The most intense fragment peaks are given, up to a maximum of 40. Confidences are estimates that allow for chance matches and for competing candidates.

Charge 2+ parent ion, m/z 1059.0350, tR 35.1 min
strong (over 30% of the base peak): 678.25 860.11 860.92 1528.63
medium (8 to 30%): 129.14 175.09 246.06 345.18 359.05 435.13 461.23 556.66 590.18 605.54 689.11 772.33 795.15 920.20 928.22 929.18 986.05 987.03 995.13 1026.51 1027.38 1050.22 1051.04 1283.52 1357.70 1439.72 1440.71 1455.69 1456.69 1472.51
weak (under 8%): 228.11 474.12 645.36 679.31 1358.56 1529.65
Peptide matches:
  RYDQDPANQGIVDALKADK 0.90
Modified residues: none | Mass error: +0.3 ppm | Matched intensity: 40% | Bond coverage: 7 of 18 | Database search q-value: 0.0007 | Precursor neutral mass: 2116.055 Da | Residues the ladder does not order: R1-D3, Q4-D5, P6-V12, K16-D18
Ion assignments:
b5: 678.25
b18++: 986.05
parent-H2O++: 1050.22
y14: 1439.72
a1 or y1-H2O: 129.14
b13-NH3: 1455.69
b3: 435.13
y4: 461.23
b13-NH3 13C: 1456.69
y14 13C: 1440.71
b13: 1472.51
b12: 1357.70
b14++: 772.33
y6: 645.36
b12 13C: 1358.56
b5 13C: 679.31

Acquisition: The digest was prepared with trypsin. Measured on Orbitrap Fusion (HCD). Fragment tolerance: 0.5 m/z.